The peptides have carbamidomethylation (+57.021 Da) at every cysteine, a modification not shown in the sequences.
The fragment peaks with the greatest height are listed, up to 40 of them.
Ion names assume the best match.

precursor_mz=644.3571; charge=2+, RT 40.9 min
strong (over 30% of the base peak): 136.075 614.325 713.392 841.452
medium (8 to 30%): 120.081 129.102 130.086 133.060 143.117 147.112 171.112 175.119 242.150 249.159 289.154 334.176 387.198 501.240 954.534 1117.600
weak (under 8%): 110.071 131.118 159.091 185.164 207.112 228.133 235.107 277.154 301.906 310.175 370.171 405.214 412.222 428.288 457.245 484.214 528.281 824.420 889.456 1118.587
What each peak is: y1 175.119 | y3 387.198 | y4 501.240 | y5 614.325 | y6 713.392 | y7 841.452 | y8 954.534 | y9 1117.600 | b2 171.112 | b3 334.176 | y3-NH3 370.171 | y4-NH3 484.214 | y7-NH3 824.420 | y7-H2O++ 412.222 | a2 143.117 | AY-CO internal 207.112 | QV internal 228.133 | AY internal 235.107 | LQ internal 242.150 | YL-CO internal 249.159 | YL internal 277.154 | YLQ internal 405.214 | imm. Y 136.075
Putative peptide: VAYLQVINPDR
Certainty: very high, 99%
Mods: none
Chemical formula: C58H94N16O17
Precursor mass error: +1.1 ppm

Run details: Peptides were produced with trypsin as the protease. Instrument = Q Exactive; fragmentation = HCD.